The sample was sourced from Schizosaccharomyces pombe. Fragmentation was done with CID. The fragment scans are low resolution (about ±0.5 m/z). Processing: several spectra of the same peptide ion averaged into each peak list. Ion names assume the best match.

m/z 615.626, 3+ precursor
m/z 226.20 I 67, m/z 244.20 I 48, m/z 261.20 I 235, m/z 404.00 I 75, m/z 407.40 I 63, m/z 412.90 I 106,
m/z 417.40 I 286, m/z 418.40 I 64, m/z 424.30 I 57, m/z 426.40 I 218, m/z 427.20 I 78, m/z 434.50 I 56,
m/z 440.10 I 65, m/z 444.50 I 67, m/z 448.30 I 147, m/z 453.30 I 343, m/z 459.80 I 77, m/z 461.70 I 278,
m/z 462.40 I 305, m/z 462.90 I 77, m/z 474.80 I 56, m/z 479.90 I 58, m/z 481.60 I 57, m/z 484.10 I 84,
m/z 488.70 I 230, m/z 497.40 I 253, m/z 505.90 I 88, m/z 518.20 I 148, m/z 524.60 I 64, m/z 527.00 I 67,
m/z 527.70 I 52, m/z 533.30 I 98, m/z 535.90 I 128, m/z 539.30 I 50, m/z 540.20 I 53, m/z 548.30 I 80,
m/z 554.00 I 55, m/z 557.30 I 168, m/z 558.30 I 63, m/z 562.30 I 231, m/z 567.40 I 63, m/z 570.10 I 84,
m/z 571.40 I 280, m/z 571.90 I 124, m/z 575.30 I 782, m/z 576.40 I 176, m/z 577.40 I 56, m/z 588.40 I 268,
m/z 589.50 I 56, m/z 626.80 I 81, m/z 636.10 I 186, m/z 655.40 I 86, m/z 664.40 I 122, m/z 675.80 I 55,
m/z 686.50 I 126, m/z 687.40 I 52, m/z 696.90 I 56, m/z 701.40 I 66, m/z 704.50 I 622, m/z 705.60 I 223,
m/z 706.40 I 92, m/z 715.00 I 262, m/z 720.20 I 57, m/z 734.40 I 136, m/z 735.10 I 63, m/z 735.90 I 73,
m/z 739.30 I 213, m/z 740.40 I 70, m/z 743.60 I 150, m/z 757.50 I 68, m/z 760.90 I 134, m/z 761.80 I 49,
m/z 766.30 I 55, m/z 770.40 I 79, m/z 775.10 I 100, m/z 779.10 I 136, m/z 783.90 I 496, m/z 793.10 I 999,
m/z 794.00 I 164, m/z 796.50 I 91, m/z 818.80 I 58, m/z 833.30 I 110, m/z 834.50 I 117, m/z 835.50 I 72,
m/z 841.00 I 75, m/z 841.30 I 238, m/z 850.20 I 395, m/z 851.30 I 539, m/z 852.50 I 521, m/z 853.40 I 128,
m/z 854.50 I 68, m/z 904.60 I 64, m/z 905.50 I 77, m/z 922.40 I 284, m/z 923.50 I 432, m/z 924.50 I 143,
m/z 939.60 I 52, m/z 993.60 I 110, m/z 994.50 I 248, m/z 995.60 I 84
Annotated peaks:
244.20 y2-NH3
261.20 y2
417.40 y4
418.40 y4 M+1
461.70 y9++
462.40 b9++
497.40 y10++
518.20 y5
554.00 y11++
557.30 y6-H2O
571.40 b11++
575.30 y6
576.40 y6 M+1
636.10 b12++
664.40 b13++
704.50 y7
705.60 y7 M+1
715.00 b14++
739.30 b7
740.40 b7 M+1
743.60 b15++
783.90 b16-H2O++
793.10 b16++
834.50 b8-H2O or y8-NH3
850.20 b17++
851.30 y8
922.40 y9
923.50 b9
924.50 b9 M+1
993.60 y10
994.50 b10
995.60 b10 M+1
Call: SYRGMGSIAAM[+15.9949]EGTGVNK
Estimated probability: 99%
Formula: C75H125N23O27S2
Theoretical neutral mass: 1843.8557 Da
Bond coverage: 11 of 17
Protein: Inosine-5'-monophosphate dehydrogenase (gua1, O14344)
Organism: Schizosaccharomyces pombe
Residues whose order the peaks leave open: S1-S7